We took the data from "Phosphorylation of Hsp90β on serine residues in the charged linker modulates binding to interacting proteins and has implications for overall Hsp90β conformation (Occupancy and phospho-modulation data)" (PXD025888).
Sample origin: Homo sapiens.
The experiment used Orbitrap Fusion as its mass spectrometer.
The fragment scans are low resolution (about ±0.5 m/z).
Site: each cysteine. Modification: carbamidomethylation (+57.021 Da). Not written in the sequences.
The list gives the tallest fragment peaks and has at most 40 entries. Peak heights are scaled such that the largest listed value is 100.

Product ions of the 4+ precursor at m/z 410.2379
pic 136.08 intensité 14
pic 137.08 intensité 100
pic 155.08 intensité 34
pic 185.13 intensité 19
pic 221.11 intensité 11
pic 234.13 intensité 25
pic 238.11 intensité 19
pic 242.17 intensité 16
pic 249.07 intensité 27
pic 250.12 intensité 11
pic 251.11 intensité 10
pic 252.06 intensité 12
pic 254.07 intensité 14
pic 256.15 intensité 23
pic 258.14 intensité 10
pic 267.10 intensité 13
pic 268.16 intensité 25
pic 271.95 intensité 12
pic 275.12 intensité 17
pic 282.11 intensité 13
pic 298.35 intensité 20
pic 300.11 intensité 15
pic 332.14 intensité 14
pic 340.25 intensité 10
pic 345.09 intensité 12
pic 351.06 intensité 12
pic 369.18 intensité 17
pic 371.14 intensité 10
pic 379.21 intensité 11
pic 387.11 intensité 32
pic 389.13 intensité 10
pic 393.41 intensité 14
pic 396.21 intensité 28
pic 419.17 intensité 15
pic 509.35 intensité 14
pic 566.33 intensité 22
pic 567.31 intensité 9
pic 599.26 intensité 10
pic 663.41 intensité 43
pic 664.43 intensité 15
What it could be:
* K[Label:13C(6)15N(2)]HHNAENK[Label:13C(6)15N(2)]PGLQIK[Label:13C(6)15N(2)]: 99%
Elemental formula: C52[13C]18H116N18[15N]6O20
Monoisotopic mass: 1636.9224 Da
Intensity explained: 45%
Backbone bonds with an ion: 6 of 13
Protein match: Exonuclease 1 (EXO1, Q9UQ84)
Location: 777-790
Protein's organism: Homo sapiens
Precursor neutral mass: 1636.922 Da
Stretches of unproven order: K1-K8
Ion assignments: y1-H2O at 137.08 | y6 at 663.41 | y1 at 155.08 | y3 at 396.21 | y2 at 268.16 | b2-H2O at 256.15 | y5 at 566.33 | y6 13C at 664.43 | y6++ at 332.14 | y4 at 509.35 | y3-NH3 at 379.21 | y5 13C at 567.31